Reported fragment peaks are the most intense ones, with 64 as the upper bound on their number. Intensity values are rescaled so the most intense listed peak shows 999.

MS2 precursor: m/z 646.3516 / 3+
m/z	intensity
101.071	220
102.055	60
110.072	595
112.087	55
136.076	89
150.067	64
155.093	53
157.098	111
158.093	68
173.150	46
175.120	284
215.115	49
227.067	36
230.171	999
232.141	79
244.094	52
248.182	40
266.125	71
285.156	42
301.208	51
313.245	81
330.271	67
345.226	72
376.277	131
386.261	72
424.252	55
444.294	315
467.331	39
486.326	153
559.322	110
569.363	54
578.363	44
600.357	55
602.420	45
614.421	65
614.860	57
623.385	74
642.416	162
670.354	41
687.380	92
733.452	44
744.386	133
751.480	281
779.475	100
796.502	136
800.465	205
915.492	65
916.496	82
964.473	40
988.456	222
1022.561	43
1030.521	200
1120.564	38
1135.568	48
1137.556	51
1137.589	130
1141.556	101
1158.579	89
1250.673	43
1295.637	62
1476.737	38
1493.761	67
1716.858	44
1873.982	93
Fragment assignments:
y1	175.12
y2	232.14
y3	345.23
y4	444.29
y5	559.32
y6	687.38
y7	800.47
y8	915.49
y9	1030.52
y10	1158.58
y11	1295.64
b2	157.10
b3	285.16
b4	642.42
b5	779.48
b7	1022.56
b8	1137.59
b9	1250.67
b11	1493.76
y1-NH3	158.09
y2-NH3	215.12
y6-NH3	670.35
y10-NH3	1141.56
b8-NH3	1120.56
b11-NH3	1476.74
a4	614.42
a5	751.48
internal QD	244.09
internal HQ	266.13
internal QK[TMT6plex]	486.33
internal QK[TMT6plex]H	623.39
imm Q	101.07
imm H	110.07
imm R-NH3	112.09
whole tag	230.17
Call: GVQK[TMT6plex]HQDDLQDVIGR (firm, 99%)
Mods: a TMT 6/10/11-plex tag on K4 | Molecular formula: C79[13C]4H138N25[15N]O27 | Calculated mass: 1936.0329 Da | Error: +0.0 ppm | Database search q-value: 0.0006 | Protein's organism: Homo sapiens | Order taken from the database: G1-V2

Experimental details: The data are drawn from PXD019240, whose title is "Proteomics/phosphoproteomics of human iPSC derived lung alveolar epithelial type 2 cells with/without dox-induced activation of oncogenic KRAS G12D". The material is from Homo sapiens. Enzyme: trypsin. Instrument for these spectra: Q Exactive HF-X. Where isotope peaks gave a fragment's charge, it was converted to its singly charged m/z.